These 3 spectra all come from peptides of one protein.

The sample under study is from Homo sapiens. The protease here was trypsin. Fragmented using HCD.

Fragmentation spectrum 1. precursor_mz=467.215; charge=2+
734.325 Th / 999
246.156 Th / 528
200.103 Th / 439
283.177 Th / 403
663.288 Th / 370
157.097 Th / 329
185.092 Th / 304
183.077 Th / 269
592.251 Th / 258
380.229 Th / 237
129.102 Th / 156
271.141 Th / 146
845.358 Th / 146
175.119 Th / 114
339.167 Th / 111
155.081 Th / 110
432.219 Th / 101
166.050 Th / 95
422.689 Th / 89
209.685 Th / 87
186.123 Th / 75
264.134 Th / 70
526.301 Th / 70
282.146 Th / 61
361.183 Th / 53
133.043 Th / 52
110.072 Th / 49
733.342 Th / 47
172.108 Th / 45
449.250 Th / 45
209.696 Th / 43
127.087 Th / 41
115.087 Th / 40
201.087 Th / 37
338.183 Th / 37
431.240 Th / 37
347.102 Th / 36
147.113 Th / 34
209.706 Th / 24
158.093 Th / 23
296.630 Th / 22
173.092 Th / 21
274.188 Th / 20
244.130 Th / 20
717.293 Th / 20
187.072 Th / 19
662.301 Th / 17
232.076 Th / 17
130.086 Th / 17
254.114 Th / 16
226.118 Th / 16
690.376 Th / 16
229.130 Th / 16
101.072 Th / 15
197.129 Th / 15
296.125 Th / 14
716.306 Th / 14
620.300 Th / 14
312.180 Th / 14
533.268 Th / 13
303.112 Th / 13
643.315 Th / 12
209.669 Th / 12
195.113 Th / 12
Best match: AQAAC(cam)AN(deam)AR
Conf.: confident, 99%
Next best: none
Assignments:
y7: 734.325
y2: 246.156
b2: 200.103
y6: 663.288
b2-NH3: 183.077
y5: 592.251
b3: 271.141
y8-NH3: 845.358
y1: 175.119
y4: 432.219
y3: 361.183
imm C(cam): 133.043
a2: 172.108
C(cam)AN(deam) internal: 347.102
y1-NH3: 158.093
y5^2: 296.630
y7-NH3: 717.293
AN(deam) internal: 187.072
AC(cam) internal: 232.076
b3-NH3: 254.114
y2-NH3: 229.130
imm Q: 101.072
AAC(cam) internal: 303.112

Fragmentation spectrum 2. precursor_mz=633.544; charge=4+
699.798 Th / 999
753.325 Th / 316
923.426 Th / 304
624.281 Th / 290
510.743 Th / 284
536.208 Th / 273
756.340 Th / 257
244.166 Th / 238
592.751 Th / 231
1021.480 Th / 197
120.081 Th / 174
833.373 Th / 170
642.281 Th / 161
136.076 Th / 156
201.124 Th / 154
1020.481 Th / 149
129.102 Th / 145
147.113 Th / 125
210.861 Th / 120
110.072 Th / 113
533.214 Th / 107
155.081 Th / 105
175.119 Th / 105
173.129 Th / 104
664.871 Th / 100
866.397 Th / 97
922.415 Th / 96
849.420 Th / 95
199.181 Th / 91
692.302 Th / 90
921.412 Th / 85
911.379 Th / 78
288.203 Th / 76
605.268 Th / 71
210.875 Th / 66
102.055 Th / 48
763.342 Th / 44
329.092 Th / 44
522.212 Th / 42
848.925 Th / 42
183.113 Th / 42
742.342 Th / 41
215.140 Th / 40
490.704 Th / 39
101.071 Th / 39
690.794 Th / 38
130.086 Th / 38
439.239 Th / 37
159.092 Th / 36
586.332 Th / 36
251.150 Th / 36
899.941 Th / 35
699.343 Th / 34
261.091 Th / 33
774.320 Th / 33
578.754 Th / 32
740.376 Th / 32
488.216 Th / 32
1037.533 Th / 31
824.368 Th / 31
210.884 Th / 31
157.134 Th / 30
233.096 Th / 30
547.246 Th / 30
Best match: TC(cam)RN(deam)PSGHC(cam)LVDLPGLEGC(cam)YPK
Conf.: confident, 99%
Next best: none
Assignments:
b12^2: 699.798
y6: 753.325
y8: 923.426
y5: 624.281
y9^2: 510.743
b9^2: 536.208
b13^2: 756.340
y2: 244.166
b10^2: 592.751
b15^2: 833.373
b11^2: 642.281
imm Y: 136.076
y9: 1020.481
y1-H2O: 129.102
y1: 147.113
imm H: 110.072
b4: 533.214
PG internal: 155.081
b8: 911.379
imm E: 102.055
b20^3: 763.342
b12-H2O^2: 690.794
y1-NH3: 130.086
b7: 774.320
C(cam)LVD internal: 488.216
b15-H2O^2: 824.368

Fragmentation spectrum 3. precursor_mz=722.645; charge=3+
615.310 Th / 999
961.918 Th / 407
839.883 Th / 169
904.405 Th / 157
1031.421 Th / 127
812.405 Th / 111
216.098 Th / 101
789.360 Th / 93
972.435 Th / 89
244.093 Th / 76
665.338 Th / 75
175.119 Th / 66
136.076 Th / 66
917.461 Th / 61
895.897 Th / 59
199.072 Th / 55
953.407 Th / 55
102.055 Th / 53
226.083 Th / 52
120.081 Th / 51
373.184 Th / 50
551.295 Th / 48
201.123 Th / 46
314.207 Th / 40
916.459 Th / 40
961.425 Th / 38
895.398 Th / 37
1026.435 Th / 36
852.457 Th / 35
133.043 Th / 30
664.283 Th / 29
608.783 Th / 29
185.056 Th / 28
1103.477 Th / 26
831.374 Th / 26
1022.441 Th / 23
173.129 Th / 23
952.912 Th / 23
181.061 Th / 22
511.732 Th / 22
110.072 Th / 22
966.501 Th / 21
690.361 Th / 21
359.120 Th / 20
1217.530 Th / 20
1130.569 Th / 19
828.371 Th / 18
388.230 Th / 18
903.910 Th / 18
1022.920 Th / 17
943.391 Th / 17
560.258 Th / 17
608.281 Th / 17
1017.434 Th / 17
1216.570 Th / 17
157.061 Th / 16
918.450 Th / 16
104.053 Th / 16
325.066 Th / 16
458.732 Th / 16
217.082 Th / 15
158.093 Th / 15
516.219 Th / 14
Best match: NEDQ(deam)TGRFNMC(cam)FNYNVR
Conf.: confident, 99%
Next best: none
Assignments:
y15^2: 961.918
y13^2: 839.883
y14^2: 904.405
y6: 812.405
a2: 216.098
y12^2: 789.360
y7: 972.435
b2: 244.093
y5: 665.338
y1: 175.119
imm Y: 136.076
y14-NH3^2: 895.897
y15-NH3^2: 953.407
imm E: 102.055
b2-H2O: 226.083
imm F: 120.081
y4: 551.295
y14-H2O^2: 895.398
y16^2: 1026.435
imm C(cam): 133.043
y8: 1103.477
y13-NH3^2: 831.374
y15-H2O^2: 952.912
b3: 359.120
y9: 1217.530
y3: 388.230
y16-H2O^2: 1017.434
imm M: 104.053
y1-NH3: 158.093

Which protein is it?
Mucin-5B (MUC5B, Q9HC84).